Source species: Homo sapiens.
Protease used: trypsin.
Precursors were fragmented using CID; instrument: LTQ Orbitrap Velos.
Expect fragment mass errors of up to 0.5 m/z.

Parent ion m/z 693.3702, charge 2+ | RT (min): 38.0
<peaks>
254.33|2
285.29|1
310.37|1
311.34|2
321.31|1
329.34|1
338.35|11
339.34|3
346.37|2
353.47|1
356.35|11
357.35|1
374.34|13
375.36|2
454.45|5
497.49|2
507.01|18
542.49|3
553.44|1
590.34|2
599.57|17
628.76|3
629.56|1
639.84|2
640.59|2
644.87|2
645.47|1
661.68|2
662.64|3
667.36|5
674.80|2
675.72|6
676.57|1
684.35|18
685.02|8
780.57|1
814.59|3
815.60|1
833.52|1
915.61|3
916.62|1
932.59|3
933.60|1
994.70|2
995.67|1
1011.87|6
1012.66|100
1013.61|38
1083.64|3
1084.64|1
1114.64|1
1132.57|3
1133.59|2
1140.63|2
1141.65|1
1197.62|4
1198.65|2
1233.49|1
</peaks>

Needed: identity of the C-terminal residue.
K (lysine).

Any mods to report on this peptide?
Modified: yes (a heavy SILAC label on K14).

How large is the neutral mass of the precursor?
Mass (neutral) 1384.726 Da, computed as (m/z − 1.00728) × 2.

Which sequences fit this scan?
STGGAPTFNVTVTK[Label:13C(6)]
P(correct): 99%
Lower-ranked matches: none close

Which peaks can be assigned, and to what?
- 254.33: y2
- 454.45: y4
- 667.36: y6
- 814.59: y7
- 1012.66: y9
- 507.01: y9²⁺
- 1083.64: y10
- 542.49: y10²⁺
- 1140.63: y11
- 1197.62: y12
- 599.57: y12²⁺
- 374.34: b5
- 932.59: b10
- 1132.57: b12
- 356.35: b5-H2O
- 684.35: precursor-H2O²⁺
- 357.35: b5-H2O isotope
- 375.36: b5 isotope
- 815.60: y7 isotope
- 933.60: b10 isotope
- 1013.61: y9 isotope
- 1084.64: y10 isotope
- 1133.59: b12 isotope
- 1141.65: y11 isotope
- 1198.65: y12 isotope

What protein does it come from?
Profilin-1 (PFN1, P07737), residues 92 to 105.

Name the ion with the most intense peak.
Peak m/z 1012.66 -> y9: the last 9 residues (PTFNVTVTK), charge 1+.

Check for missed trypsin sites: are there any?
None were missed.

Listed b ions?
b5, b10 and b12.